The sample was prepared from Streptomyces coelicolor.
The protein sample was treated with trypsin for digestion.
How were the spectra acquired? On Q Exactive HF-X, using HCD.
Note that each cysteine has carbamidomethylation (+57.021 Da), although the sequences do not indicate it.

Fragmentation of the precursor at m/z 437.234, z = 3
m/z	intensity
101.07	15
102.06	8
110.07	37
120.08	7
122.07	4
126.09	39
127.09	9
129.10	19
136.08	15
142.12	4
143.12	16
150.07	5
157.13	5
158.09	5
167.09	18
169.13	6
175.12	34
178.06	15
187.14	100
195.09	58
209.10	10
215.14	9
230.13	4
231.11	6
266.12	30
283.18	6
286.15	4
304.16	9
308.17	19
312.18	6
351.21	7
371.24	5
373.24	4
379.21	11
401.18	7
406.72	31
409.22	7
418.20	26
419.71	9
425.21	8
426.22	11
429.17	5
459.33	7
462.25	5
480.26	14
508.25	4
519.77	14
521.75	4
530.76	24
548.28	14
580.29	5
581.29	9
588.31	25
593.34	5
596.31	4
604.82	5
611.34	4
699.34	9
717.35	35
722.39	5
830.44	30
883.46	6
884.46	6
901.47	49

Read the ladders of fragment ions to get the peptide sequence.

The precursor appears at m/z 437.234 with charge 3+; its neutral mass is 1308.680 Da.

y series, reading in from the C-terminus, initial value water plus a proton (19.018):
y1 175.12: +156.10 = R
y2 304.16: +129.04 = E
y3 418.20: +114.04 = N
y(n) 588.31: +170.11 = possibly A + V, or G + L/I
y(n) 717.35: +129.04 = E
y(n) 830.44: +113.09 = L/I
y(n) 901.47: +71.03 = A
Beyond the last y ion, up to the whole peptide (MH+): 408.22 = residues not identified by this step

We read the b series from the N-terminus, starting from a proton (1.007):
b2 215.14: +214.13 = possibly L/I + T
b4 409.22: +194.08 = possibly G + H
b5 480.26: +71.04 = A
b6 593.34: +113.08 = L/I
b7 722.39: +129.05 = E

Combined: [gap 214.13][gap 194.08]ALE[gap 170.11]NER. These steps give only the mass of each gap. L is written for L/I.

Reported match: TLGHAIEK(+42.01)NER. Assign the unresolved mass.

214.13 Da is TL, whose residues add up to 214.132.
194.08 Da is GH, whose residues add up to 194.080.
170.11 Da is K(+42.01), whose residues add up to 170.106.
Peptide mass: 1308.679 Da (calculated).

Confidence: high
Assigned peaks: 187.14 [a2], 195.09 [int(GH)], 901.47 [y7], 126.09 [imm K(ac)-NH3], 110.07 [imm H], 717.35 [y5], 175.12 [y1], 406.72 [y6-H2O++], 266.12 [int(GHA)], 830.44 [y6], 418.20 [y3], 588.31 [y4], 308.17 [int(LGH)], 167.09 [int(GH-CO)], 143.12 [imm K(ac)], 480.26 [b5], 519.77 [y8++], 548.28 [y9++], 379.21 [int(LGHA)], 209.10 [int(HA)], 699.34 [y5-H2O], 215.14 [b2], 304.16 [y2], 102.06 [imm E], 401.18 [y3-NH3], 409.22 [b4], 884.46 [y7-H2O isotope], 883.46 [y7-H2O], 462.25 [b5-H2O], 593.34 [b6], 604.82 [y10++], 722.39 [b7], 158.09 [y1-NH3], 596.31 [y10-NH3++], 286.15 [y2-H2O]